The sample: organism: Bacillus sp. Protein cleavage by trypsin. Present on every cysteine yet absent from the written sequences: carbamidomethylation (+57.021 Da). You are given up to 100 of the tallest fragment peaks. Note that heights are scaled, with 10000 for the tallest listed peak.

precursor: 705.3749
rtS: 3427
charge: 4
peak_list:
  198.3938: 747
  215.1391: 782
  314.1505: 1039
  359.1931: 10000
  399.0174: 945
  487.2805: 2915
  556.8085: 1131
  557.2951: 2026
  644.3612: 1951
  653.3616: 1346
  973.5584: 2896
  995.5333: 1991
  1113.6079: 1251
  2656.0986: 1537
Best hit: RITAPHTPVPFSPVLEDQYLPTPDK
Assignment confidence: 60%
Runners-up: another sequence or form (confidence 40%)
Measured neutral mass: 2817.470 Da
Fragment ions: 215.1391 = IT internal | 359.1931 = y3 | 487.2805 = b9++ | 557.2951 = y5 | 653.3616 = y6-NH3 | 973.5584 = b9